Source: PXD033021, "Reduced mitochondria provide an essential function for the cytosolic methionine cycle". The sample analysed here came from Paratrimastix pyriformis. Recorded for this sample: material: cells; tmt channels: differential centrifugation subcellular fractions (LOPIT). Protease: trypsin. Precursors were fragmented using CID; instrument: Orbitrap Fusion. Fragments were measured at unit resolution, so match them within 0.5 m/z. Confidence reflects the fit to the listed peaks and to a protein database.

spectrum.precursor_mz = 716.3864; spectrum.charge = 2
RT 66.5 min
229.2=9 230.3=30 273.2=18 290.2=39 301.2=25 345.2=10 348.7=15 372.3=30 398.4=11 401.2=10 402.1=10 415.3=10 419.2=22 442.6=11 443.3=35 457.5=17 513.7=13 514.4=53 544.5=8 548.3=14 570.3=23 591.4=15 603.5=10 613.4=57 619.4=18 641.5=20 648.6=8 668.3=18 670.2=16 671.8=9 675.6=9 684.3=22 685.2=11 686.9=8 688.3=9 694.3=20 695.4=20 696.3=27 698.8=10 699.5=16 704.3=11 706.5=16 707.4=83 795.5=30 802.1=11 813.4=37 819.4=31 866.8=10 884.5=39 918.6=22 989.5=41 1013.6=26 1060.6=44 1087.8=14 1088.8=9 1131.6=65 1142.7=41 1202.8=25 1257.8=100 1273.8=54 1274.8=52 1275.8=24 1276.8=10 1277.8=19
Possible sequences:
#1 [+229.1629]-AAAAVTVAEEDR, 99%
Chemical formula: C57[13C]4H103N16[15N]O22; Monoisotopic mass: 1430.7568 Da; Bonds covered: 9 of 11; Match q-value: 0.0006; Source protein: Myosin-2 heavy chain (PAPYR_185, A0ABQ8UV24); Precursor neutral mass: 1430.758 Da; Specificity: one end was not made by the enzyme
Fragment matches:
| m/z | ion |
|---|---|
| 290.2 | y2 |
| 419.2 | y3 |
| 548.3 | y4 |
| 619.4 | y5 |
| 819.4 | y7 |
| 918.6 | y8 |
| 989.5 | y9 |
| 1060.6 | y10 |
| 1131.6 | y11 |
| 301.2 | b1 |
| 372.3 | b2 |
| 443.3 | b3 |
| 514.4 | b4 |
| 613.4 | b5 |
| 884.5 | b8 |
| 1013.6 | b9 |
| 1142.7 | b10 |
| 402.1 | y3-NH3 |
| 795.5 | b7-H2O |
| 273.2 | a1 |
| 415.3 | a3 |
| 401.2 | y3-H2O or y7-H2O²⁺ |
| 707.4 | p-H2O²⁺ |